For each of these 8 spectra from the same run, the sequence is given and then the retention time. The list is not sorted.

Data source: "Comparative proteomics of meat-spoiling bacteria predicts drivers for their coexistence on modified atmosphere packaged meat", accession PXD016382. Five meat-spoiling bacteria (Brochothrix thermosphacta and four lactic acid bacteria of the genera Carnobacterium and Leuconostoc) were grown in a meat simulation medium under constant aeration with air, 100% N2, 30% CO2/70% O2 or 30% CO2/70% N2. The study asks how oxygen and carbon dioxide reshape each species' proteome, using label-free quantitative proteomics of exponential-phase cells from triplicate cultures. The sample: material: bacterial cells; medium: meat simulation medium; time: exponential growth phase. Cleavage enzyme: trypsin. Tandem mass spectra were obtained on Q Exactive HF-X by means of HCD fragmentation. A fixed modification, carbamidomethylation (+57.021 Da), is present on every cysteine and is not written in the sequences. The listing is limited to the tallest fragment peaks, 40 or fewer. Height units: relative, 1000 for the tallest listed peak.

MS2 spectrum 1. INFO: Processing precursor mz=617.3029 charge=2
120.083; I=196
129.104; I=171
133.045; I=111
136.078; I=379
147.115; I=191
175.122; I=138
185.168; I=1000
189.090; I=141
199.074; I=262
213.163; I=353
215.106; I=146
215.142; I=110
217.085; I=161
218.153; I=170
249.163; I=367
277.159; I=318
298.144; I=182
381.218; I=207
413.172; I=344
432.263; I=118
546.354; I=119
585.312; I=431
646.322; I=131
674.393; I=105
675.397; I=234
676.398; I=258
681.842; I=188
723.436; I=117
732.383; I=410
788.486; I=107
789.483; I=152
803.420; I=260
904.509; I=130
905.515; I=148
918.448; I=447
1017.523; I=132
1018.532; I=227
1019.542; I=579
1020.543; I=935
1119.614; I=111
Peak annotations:
* 147.12 = y(1) +K
* 218.15 = y(2) +A
* 381.22 = y(3) +Y
* 585.31 = y(5) +GF
* 732.38 = y(6) +F
* 803.42 = y(7) +A
* 918.45 = y(8) +D
* 1017.52 = y(9) +V
* 217.09 = b(2) +ES
* 129.10 = y(1)-H2O
* 199.07 = b(2)-H2O
* 298.14 = b(3)-H2O
* 413.17 = b(4)-H2O
* 189.09 = a(2)
* 120.08 = immonium F
* 136.08 = immonium Y
First choice: ESVDAFGFYAK - 99%
Recorded at 50.1 min

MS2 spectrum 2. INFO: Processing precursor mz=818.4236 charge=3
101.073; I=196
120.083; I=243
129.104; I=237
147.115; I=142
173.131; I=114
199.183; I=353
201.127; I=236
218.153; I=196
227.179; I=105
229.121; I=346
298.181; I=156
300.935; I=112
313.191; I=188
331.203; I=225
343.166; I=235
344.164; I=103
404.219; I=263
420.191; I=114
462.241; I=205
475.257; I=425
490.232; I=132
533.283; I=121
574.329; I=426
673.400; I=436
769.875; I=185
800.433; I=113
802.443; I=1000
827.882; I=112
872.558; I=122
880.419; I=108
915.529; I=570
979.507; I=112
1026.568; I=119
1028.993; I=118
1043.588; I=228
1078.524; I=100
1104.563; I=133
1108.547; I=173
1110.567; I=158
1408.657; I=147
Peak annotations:
* 147.12 = y(1) +K
* 218.15 = y(2) +A
* 404.22 = y(4) +GE
* 475.26 = y(5) +A
* 574.33 = y(6) +V
* 673.40 = y(7) +V
* 802.44 = y(8) +E
* 915.53 = y(9) +I
* 1043.59 = y(10) +Q
* 229.12 = b(2) +LD
* 343.17 = b(3) +N
* 490.23 = b(4) +F
* 979.51 = b(8)
* 1108.55 = b(9) +E
* 769.88 = b(13)²⁺
* 129.10 = y(1)-H2O
* 1026.57 = y(10)-NH3
* 1104.56 = y(20)-NH3²⁺
* 201.13 = a(2)
* 462.24 = a(4)
* 344.16 = internal SQQ
* 101.07 = immonium Q
* 120.08 = immonium F
First choice: LDNFFDKVESSQQIEVVAGEAK - 99%
Recorded at 53.7 min

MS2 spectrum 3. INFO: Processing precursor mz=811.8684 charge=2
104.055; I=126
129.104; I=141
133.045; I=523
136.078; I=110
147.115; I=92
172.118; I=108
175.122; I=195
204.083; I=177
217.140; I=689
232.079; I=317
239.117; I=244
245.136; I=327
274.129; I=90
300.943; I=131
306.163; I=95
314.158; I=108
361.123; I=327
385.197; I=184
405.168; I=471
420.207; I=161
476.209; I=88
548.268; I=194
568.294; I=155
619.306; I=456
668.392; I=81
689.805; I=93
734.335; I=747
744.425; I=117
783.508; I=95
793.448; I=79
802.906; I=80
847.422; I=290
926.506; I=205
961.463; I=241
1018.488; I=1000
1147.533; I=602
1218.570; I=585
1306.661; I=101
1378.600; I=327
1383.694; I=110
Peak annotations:
* 175.12 = y(1) +R
* 306.16 = y(2) +M
* 420.21 = y(3) +N
* 548.27 = y(4) +Q
* 619.31 = y(5) +A
* 734.34 = y(6) +D
* 847.42 = y(7) +I
* 961.46 = y(8) +N
* 1018.49 = y(9) +G
* 1147.53 = y(10) +E
* 1218.57 = y(11) +A
* 1378.60 = y(12) +C
* 689.81 = y(12)²⁺
* 245.14 = b(2) +ML
* 405.17 = b(3) +C
* 476.21 = b(4) +A
* 217.14 = a(2)
* 204.08 = internal CA-CO
* 232.08 = internal CA
* 361.12 = internal CAE
* 104.06 = immonium M
* 133.05 = immonium C(cam)
First choice: MLCAEGNIDAQNMR - 99%
Recorded at 40.0 min

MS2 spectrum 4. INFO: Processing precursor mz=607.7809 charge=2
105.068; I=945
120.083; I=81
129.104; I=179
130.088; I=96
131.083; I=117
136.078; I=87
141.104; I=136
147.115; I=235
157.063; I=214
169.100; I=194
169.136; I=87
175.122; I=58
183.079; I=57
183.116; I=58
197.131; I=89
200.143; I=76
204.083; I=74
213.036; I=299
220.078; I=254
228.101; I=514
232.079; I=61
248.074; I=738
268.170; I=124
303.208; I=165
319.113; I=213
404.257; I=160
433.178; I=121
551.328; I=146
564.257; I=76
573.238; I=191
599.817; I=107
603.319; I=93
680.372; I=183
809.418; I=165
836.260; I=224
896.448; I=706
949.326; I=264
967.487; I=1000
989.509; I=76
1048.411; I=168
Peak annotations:
* 147.12 = y(1) +K
* 303.21 = y(3) +GV
* 404.26 = y(4) +T
* 551.33 = y(5) +F
* 680.37 = y(6) +E
* 809.42 = y(7) +E
* 896.45 = y(8) +S
* 967.49 = y(9) +A
* 248.07 = b(2) +SC
* 319.11 = b(3) +A
* 129.10 = y(1)-H2O
* 130.09 = y(1)-NH3
* 220.08 = a(2)
* 204.08 = internal CA-CO
* 232.08 = internal CA
* 120.08 = immonium F
First choice: SCASEEFTGVK - 99%
Recorded at 34.7 min

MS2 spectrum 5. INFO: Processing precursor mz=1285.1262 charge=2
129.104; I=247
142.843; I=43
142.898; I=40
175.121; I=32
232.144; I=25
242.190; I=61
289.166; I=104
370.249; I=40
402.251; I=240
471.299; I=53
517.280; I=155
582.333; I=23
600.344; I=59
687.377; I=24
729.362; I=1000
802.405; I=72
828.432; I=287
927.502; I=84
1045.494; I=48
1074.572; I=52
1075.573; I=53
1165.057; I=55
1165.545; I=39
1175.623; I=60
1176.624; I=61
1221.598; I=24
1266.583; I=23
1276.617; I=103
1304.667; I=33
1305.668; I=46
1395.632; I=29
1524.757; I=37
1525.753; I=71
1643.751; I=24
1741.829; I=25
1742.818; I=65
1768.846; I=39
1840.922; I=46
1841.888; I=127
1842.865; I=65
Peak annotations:
* 175.12 = y(1) +R
* 232.14 = y(2) +G
* 289.17 = y(3) +G
* 402.25 = y(4) +I
* 517.28 = y(5) +D
* 729.36 = y(7) +PD
* 828.43 = y(8) +V
* 927.50 = y(9) +V
* 1074.57 = y(10) +F
* 1175.62 = y(11) +T
* 1304.67 = y(12) +E
* 1524.76 = y(14) +GY
* 370.25 = b(4)
* 471.30 = b(5) +T
* 600.34 = b(6) +E
* 687.38 = b(7) +S
* 802.41 = b(8) +D
* 1045.49 = b(10) +NE
* 1741.83 = b(16)
* 582.33 = b(6)-H2O
* 1276.62 = precursor-NH3²⁺
* 242.19 = internal LK
* 1075.57 = y(10) isotope
* 1176.62 = y(11) isotope
* 1305.67 = y(12) isotope
First choice: GALKTESDNEGYETFVVPDDIGGR - 99%
Recorded at 49.8 min

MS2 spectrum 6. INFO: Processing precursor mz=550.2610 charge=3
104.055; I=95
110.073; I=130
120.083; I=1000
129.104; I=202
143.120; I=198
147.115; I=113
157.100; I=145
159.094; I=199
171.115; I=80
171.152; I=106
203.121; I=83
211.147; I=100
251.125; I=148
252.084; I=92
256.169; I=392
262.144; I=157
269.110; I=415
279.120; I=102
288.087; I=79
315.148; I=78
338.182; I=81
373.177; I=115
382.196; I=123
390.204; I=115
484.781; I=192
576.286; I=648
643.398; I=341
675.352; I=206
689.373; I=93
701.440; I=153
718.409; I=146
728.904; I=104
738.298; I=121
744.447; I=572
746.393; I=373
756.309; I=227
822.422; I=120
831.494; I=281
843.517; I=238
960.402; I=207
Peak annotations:
* 147.12 = y(1) +K
* 262.14 = y(2) +D
* 390.20 = y(3) +Q
* 576.29 = y(4) +W
* 689.37 = y(5) +I
* 746.39 = y(6) +G
* 756.31 = b(7)
* 960.40 = b(9) +FG
* 129.10 = y(1)-H2O
* 373.18 = y(3)-NH3
* 738.30 = b(7)-H2O
* 143.12 = internal GI-CO
* 171.12 = internal GI
* 315.15 = internal WQ
* 104.06 = immonium M
* 110.07 = immonium H
* 120.08 = immonium F
* 159.09 = immonium W
First choice: MAHEETGFGIWQDK - 95%
Another precursor seems to contribute: GVVVTGGGALLR, 2+, precursor 549.84. Ions: b(2) 157.10, b(3) 256.17, y(7) 643.40, y(8) 744.45, y(9) 843.52
Recorded at 45.1 min

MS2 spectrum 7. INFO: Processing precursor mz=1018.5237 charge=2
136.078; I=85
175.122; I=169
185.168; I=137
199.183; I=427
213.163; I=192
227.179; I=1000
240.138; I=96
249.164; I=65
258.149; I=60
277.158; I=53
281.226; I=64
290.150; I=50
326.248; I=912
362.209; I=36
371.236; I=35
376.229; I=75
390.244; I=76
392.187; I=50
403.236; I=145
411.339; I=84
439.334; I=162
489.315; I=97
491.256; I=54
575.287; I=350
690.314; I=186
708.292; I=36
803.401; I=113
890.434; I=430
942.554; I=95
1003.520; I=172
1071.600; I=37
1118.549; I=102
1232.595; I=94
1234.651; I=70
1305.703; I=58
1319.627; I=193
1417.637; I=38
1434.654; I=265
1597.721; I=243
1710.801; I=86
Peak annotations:
* 175.12 = y(1) +R
* 290.15 = y(2) +D
* 403.24 = y(3) +L
* 575.29 = y(5) +GD
* 690.31 = y(6) +D
* 803.40 = y(7) +L
* 890.43 = y(8) +S
* 1003.52 = y(9) +I
* 1118.55 = y(10) +D
* 1232.60 = y(11) +N
* 1319.63 = y(12) +S
* 1434.65 = y(13) +D
* 1597.72 = y(14) +Y
* 1710.80 = y(15) +L
* 227.18 = b(2) +LI
* 326.25 = b(3) +V
* 439.33 = b(4) +L
* 1417.64 = y(13)-NH3
* 199.18 = a(2)
* 411.34 = a(4)
* 185.17 = internal IV-CO
* 213.16 = internal IV
* 249.16 = internal LY-CO
* 277.16 = internal LY
* 376.23 = internal VLY
* 392.19 = internal LYD
* 489.32 = internal IVLY
* 491.26 = internal VLYD
* 136.08 = immonium Y
First choice: LIVLYDSNDISLDGDLDR - 99%
Recorded at 58.7 min

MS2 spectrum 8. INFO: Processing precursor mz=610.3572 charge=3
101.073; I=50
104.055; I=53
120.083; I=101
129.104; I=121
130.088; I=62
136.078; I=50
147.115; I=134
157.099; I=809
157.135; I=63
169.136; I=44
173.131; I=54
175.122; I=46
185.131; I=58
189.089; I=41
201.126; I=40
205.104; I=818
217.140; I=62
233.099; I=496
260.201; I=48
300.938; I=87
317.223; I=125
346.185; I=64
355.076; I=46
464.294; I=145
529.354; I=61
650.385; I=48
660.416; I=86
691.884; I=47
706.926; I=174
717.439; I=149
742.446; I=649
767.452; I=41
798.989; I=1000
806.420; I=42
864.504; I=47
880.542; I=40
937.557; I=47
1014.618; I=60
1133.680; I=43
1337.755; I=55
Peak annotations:
* 147.12 = y(1) +K
* 260.20 = y(2) +L
* 317.22 = y(3) +G
* 464.29 = y(4) +F
* 660.42 = y(6) +PV
* 717.44 = y(7) +G
* 1014.62 = y(10) +PSL
* 650.39 = y(12)²⁺ +RE
* 706.93 = y(13)²⁺ +L
* 742.45 = y(14)²⁺ +A
* 798.99 = y(15)²⁺ +I
* 864.50 = y(16)²⁺ +M
* 233.10 = b(2) +TM
* 346.19 = b(3) +I
* 129.10 = y(1)-H2O
* 130.09 = y(1)-NH3
* 205.10 = a(2)
* 157.14 = internal IA-CO
* 173.13 = internal SL-CO
* 185.13 = internal IA
* 201.13 = internal SL
* 104.06 = immonium M
* 120.08 = immonium F
First choice: TMIALREPSLGPVFGLK - 99%
Recorded at 57.2 min